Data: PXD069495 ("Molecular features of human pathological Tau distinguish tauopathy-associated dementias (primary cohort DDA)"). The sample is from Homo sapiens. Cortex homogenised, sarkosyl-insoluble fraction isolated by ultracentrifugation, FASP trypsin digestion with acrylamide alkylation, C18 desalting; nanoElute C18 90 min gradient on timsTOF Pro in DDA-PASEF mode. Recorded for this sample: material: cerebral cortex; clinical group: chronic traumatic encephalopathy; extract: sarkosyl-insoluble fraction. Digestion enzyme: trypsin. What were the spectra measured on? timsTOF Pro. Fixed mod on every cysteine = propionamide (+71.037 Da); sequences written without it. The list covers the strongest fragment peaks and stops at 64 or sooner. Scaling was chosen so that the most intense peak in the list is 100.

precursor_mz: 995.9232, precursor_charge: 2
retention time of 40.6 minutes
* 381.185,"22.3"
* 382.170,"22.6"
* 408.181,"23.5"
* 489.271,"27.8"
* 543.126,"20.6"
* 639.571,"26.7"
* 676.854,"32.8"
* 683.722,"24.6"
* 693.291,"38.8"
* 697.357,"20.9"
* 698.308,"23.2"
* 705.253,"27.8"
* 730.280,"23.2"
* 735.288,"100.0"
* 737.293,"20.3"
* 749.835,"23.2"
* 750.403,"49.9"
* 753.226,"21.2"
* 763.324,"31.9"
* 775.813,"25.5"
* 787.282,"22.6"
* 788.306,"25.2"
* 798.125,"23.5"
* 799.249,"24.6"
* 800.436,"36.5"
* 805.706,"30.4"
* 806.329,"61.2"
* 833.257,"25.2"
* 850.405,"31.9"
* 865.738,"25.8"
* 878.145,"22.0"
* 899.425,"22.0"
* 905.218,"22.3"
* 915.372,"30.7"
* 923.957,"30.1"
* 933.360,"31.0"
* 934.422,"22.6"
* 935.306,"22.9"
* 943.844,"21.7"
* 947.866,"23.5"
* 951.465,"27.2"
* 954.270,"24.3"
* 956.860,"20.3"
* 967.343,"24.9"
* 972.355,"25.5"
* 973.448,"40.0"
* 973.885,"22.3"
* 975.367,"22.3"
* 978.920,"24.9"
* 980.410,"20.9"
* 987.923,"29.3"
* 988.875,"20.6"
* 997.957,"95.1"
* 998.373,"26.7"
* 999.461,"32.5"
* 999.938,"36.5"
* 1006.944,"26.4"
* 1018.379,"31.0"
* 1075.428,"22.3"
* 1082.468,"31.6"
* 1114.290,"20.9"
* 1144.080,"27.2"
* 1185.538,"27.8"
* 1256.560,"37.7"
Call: PSGDAHQSEYIAPCDCR, 25%
Measured neutral mass: 1989.832 Da
Ion assignments: 693.291 b7, 735.288 y5, 788.306 y6-H2O, 806.329 y6, 1082.468 y8, 1185.538 b11, 1256.560 b12